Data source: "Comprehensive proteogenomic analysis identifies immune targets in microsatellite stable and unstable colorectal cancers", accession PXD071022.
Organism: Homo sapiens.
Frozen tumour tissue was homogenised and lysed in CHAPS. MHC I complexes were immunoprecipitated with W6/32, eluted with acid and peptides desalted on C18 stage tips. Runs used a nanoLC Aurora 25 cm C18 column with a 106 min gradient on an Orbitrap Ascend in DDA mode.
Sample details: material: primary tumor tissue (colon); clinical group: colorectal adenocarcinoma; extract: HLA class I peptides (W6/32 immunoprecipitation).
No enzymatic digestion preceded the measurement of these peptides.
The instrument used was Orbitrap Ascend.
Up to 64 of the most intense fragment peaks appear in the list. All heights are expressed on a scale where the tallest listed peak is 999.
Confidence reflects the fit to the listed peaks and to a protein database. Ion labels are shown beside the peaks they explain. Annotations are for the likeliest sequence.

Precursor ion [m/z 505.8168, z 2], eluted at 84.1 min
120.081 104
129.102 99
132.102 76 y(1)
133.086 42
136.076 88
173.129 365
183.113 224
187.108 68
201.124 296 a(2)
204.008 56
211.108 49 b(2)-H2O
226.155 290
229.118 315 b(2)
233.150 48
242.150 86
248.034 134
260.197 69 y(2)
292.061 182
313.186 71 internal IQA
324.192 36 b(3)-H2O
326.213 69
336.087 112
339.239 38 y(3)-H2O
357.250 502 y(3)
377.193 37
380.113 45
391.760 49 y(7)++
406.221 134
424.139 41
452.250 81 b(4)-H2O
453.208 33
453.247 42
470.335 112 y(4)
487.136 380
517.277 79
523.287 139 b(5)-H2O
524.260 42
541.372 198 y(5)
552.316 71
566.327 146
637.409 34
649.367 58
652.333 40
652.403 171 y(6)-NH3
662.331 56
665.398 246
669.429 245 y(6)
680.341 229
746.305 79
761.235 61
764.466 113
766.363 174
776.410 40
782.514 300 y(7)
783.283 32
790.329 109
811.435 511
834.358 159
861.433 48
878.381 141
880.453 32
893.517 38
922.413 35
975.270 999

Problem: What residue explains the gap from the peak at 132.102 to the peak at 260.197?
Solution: The difference is 128.095, which corresponds to lysine (K), residue mass 128.095.

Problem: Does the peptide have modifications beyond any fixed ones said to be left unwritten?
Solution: No.

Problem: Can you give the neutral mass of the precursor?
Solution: From (m/z − 1.00728) × 2 we get 1009.619 Da.

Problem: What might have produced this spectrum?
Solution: EVIQALPKL
Assignment confidence: 99%

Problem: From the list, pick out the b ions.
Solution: b2.

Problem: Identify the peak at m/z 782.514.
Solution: The ion at m/z 782.514 is y(7), corresponding to the last 7 residues (IQALPKL), charge 1+.

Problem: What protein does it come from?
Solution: Symplekin (SYMPK, Q92797), residues 902 to 910.